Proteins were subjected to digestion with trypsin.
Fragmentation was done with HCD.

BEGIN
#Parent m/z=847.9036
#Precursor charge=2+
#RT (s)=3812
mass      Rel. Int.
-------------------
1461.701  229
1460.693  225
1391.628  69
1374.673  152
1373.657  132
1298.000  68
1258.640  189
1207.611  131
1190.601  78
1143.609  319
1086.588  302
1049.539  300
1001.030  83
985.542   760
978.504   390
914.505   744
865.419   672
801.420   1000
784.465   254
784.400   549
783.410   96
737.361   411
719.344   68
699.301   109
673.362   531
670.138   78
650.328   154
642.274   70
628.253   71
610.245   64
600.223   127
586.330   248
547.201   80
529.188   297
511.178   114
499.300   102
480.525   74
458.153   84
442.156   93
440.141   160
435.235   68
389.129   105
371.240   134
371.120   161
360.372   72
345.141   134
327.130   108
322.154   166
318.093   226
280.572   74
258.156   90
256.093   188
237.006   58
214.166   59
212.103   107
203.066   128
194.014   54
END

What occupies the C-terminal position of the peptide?
That is arginine (R).

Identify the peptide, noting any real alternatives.
AVSDDGTAIQSSQIM[Oxidation]R (high)

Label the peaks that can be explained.
y2-CH4SO = 258.156; SDD internal = 318.093; y2 = 322.154; DGTA internal = 345.141; y3-CH4SO = 371.240; DDGT internal = 389.129; y3 = 435.235; y4-CH4SO = 499.300; y5-CH4SO = 586.330; b7-H2O = 628.253; y5 = 650.328; y6-CH4SO = 673.362; b8-H2O = 699.301; y6 = 737.361; y7-CH4SO = 801.420; y7 = 865.419; y8-CH4SO = 914.505; y8 = 978.504; y9-CH4SO = 985.542; y9 = 1049.539; y10-CH4SO = 1086.588; y11-CH4SO = 1143.609; y11 = 1207.611; y12-CH4SO = 1258.640; b14 = 1373.657; y14-CH4SO = 1460.693; y14-CH4SO 13C = 1461.701

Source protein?
Dihydroorotase (pyrC, Q8KDK5), residues 152 to 167.

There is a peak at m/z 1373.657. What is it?
The ion observed at m/z 1373.657 is b14. It represents the first 14 residues (AVSDDGTAIQSSQI), charge 1+.